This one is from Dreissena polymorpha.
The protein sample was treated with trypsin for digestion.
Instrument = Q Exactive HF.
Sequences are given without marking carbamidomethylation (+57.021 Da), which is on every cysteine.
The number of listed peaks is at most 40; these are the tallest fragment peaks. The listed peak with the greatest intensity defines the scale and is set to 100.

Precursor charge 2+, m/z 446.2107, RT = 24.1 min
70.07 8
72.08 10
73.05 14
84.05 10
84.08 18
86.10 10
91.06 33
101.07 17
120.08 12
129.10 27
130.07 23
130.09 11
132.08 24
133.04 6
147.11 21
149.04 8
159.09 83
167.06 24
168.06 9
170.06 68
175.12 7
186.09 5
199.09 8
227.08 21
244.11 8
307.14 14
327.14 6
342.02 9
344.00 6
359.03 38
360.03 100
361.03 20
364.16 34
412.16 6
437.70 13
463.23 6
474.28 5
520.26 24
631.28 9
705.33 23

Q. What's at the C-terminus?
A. K = lysine.

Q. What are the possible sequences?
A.
* WGQGVGCK [99%]

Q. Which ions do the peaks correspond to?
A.
159.09 Imm-W
364.16 y3+
129.10 y1-H2O+
520.26 y5+
705.33 y7+
147.11 y1+
84.08 Imm-K-NH3
101.07 Imm-Q
307.14 y2+
437.70 precursor-NH3++
130.09 y1-NH3+
84.05 Imm-Q-NH3
72.08 Imm-V
631.28 y6-NH3+
244.11 b2+
463.23 y4+
412.16 b4-NH3+
133.04 Imm-C(cam)

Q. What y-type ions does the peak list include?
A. y1, y2, y3, y4, y5 and y7.

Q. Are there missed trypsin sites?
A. No.

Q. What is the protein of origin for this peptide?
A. alpha-L-fucosidase (DPMN_005268, A0A9D4MPY1), residues 238 to 245.

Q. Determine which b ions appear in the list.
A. b2.